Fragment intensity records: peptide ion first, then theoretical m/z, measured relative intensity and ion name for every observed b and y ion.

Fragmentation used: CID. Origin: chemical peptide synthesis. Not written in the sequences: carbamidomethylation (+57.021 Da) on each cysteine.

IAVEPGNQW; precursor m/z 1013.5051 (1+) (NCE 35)
(567.314 2) [b6]
(601.273 100) [y5]
(681.357 4) [b7]
(730.315 10) [y6]
(809.415 20) [b8]
(829.384 4) [y7]

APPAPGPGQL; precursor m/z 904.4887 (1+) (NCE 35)
(414.235 7) [y4]
(471.256 1) [y5]
(491.261 2) [b6]
(568.309 100) [y6]
(639.346 2) [y7]
(645.336 1) [b8]
(736.399 16) [y8]
(773.394 10) [b9]
(833.452 10) [y9]

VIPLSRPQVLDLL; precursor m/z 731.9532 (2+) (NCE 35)
(473.297 2) [y4]
(552.350 1) [b10++]
(609.864 10) [b11++]
(625.877 100) [y11++]
(666.430 21) [b6]
(682.419 4) [y12++]
(700.424 2) [y6]
(797.477 6) [y7]
(891.541 3) [b8]
(953.578 1) [y8]
(990.609 4) [b9]
(1040.610 2) [y9]
(1103.693 3) [b10]
(1218.720 3) [b11]
(1250.747 7) [y11]

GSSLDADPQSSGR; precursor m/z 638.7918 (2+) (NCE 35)
(232.140 6) [y2]
(316.162 4) [y6++]
(319.172 8) [y3]
(345.177 6) [b4]
(373.675 2) [y7++]
(406.204 16) [y4]
(409.194 2) [y8++]
(460.204 13) [b5]
(466.707 2) [y9++]
(523.249 13) [y10++]
(531.241 27) [b6]
(534.263 8) [y5]
(566.765 21) [y11++]
(610.281 23) [y12++]
(631.316 100) [y6]
(646.268 8) [b7]
(743.321 1) [b8]
(746.343 59) [y7]
(817.380 41) [y8]
(871.379 12) [b9]
(932.407 58) [y9]
(958.411 5) [b10]
(1045.443 9) [b11]
(1102.465 7) [b12]

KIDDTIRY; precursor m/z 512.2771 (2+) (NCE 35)
(182.081 3) [y1]
(242.186 5) [b2]
(338.182 5) [y2]
(357.213 11) [b3]
(421.740 30) [b7++]
(451.266 6) [y3]
(472.240 22) [b4]
(552.314 43) [y4]
(573.288 1) [b5]
(667.341 31) [y5]
(686.372 3) [b6]
(782.368 100) [y6]
(842.473 3) [b7]
(895.452 67) [y7]

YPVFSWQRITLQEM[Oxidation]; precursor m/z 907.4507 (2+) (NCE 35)
(295.096 9) [y2]
(360.192 9) [b3]
(423.154 21) [y3]
(507.260 11) [b4]
(532.769 1) [b8++]
(536.238 26) [y4]
(589.311 2) [b9++]
(594.292 4) [b5]
(610.808 2) [y9++]
(637.286 22) [y5]
(654.324 2) [y10++]
(696.377 7) [b11++]
(727.858 3) [y11++]
(750.370 14) [y6]
(760.406 45) [b12++]
(777.393 15) [y12++]
(780.372 10) [b6]
(824.928 100) [b13++]
(825.919 43) [y13++]
(1034.530 22) [y8]
(1064.531 20) [b8]
(1177.615 55) [b9]
(1220.609 22) [y9]
(1278.663 59) [b10]
(1307.641 30) [y10]
(1391.747 74) [b11]
(1454.710 25) [y11]
(1519.806 43) [b12]
(1553.778 6) [y12]
(1648.848 8) [b13]
(1650.831 3) [y13]

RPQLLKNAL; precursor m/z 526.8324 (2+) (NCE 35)
(203.139 4) [y2]
(254.161 14) [b2]
(317.182 7) [y3]
(368.745 8) [b6++]
(382.220 7) [b3]
(425.767 36) [b7++]
(445.277 14) [y4]
(448.782 2) [y8++]
(461.285 100) [b8++]
(495.304 27) [b4]
(558.361 4) [y5]
(608.388 74) [b5]
(671.445 1) [y6]
(736.483 92) [b6]
(799.504 3) [y7]
(850.526 7) [b7]
(896.556 3) [y8]

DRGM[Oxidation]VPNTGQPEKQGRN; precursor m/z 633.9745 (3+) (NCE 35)
(301.672 5) [y5++]
(346.183 8) [y3]
(414.720 60) [y7++]
(444.206 12) [b8++]
(472.716 10) [b9++]
(474.242 15) [y4]
(476.192 5) [b4]
(507.260 2) [y9++]
(536.746 5) [b10++]
(557.784 8) [y10++]
(575.261 58) [b5]
(585.272 5) [b11++]
(602.337 18) [y5]
(663.331 12) [y12++]
(712.866 5) [y13++]
(731.379 8) [y6]
(777.870 5) [b14++]
(786.356 12) [b7]
(814.894 8) [y15++]
(828.432 100) [y7]
(887.404 5) [b8]
(944.425 12) [b9]
(956.491 2) [y8]
(1013.512 5) [y9]
(1072.484 27) [b10]